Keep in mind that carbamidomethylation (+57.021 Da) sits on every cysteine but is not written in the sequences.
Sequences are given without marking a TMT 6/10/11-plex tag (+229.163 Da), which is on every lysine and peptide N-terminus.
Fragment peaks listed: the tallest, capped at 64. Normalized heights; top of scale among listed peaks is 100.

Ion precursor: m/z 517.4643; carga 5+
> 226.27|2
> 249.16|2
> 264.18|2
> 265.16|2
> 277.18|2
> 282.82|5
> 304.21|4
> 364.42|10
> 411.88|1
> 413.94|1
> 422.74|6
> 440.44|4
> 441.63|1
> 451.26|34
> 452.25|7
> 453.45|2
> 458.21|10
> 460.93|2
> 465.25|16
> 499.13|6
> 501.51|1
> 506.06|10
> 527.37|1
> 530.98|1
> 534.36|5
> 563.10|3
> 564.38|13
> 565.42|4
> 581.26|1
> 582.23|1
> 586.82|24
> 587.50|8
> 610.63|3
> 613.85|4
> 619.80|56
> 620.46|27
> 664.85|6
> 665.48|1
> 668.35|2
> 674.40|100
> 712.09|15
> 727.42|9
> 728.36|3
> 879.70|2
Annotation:
y2 304.21
y3 451.26
y4 564.38
y4^2 282.82
y5 727.42
y5^2 364.42
b14^3 586.82
b15^3 619.80
b16^3 674.40
b17^3 712.09
y13^3 or b11^3 506.06
y3+i 452.25
y4+i 565.42
y5+i 728.36
Potential peptides:
#1 HVEVQVFGDHHGN[Deamidated]AVYLFER (prob. 0.85)
Mods: deamidation on N13; Formula: C115[13C]4H172N31[15N]O33; Precursor mass error: -0.7 ppm; Matched intensity: 70%; Backbone bonds with an ion: 5 of 19; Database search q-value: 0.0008; Taxon: Mus musculus; Neutral mass: 2582.285 Da

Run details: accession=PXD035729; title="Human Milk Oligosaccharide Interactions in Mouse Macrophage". The material is from Mus musculus. The sample: strain: RAW 264.7; material: macrophage cells; extract: streptavidin enrichment of probe-crosslinked proteins. Enzymatic digestion was performed using trypsin. Precursors were fragmented using CID. MS2 resolution: low (0.5 m/z tolerance).